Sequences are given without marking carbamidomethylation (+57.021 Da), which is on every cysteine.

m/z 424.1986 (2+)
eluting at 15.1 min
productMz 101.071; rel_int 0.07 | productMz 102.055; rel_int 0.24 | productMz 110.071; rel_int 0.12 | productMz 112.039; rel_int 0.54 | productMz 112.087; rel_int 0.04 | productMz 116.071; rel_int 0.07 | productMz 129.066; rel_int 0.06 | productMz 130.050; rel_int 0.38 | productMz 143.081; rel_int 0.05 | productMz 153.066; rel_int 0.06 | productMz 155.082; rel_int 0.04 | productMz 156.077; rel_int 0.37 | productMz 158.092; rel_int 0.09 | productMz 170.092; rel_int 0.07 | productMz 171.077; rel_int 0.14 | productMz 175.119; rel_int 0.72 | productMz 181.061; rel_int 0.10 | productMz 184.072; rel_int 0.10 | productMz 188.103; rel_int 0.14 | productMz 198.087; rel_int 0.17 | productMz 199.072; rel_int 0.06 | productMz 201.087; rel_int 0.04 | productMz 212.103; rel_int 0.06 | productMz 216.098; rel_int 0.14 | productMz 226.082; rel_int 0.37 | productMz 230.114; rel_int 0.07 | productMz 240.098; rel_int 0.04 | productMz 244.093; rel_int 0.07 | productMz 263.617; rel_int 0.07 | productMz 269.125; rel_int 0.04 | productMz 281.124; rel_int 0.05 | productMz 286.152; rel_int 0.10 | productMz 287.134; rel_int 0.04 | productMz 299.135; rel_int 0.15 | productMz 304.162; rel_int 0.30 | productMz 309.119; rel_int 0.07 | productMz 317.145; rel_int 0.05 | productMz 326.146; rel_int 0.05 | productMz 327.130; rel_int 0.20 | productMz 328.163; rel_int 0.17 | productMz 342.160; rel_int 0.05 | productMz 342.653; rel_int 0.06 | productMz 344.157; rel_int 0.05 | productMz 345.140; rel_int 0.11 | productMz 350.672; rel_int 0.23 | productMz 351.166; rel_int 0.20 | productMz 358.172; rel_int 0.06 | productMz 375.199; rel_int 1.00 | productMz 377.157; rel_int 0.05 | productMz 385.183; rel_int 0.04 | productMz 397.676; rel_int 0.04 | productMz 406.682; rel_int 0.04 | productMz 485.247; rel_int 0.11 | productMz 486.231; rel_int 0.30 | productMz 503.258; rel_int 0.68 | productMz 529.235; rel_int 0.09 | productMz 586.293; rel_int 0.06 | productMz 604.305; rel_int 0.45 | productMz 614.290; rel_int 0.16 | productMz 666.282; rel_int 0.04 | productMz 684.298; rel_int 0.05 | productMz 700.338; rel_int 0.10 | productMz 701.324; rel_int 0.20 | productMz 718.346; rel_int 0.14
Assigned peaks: y1 +R 175.119, y2 +E 304.162, y3 +A 375.199, y4 +Q 503.258, y5 +T 604.305, y6 +N 718.346, b1 +(ac)-S 130.050, b2 +N 244.093, b3 +T 345.140, y1-17 158.092, y2-18 286.152, y2-17 287.134, y3-17 358.172, y4-18 485.247, y4-17 486.231, y5-18 586.293, y6-18 700.338, y6-17 701.324, y6-18^2 350.672, y6-17^2 351.166, b2-18 226.082, b3-18 327.130, a1 102.055, a2 216.098, a3 317.145, AE internal 201.087, TQ-18 internal 212.103, TQ internal 230.114, NTQ-18 internal 326.146, NTQ internal 344.157, Q immonium 101.071, R-17 immonium 112.087
Shortlist:
1. (ac)-SNTQAER (very high, 99%)
PTMs: acetylation on the N-terminus | Elemental formula: C32H54N12O15 | Precursor error: -0.6 ppm | Share of listed intensity explained: 67% | Bonds covered: 6 of 6 | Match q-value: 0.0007

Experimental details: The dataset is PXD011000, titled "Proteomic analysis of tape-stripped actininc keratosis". The analysed material came from Homo sapiens. Tape-stripped stratum corneum; RapiGest extraction with sonication and heating, TCEP reduction, iodoacetamide alkylation, trypsin digestion, Oasis HLB desalting; label-free LC-MS/MS on Q Exactive. The sample: material: skin stratum corneum (tape strip); clinical group: normal skin. Digestion of the proteins employed trypsin. The spectra come from Q Exactive, and fragmentation was by HCD.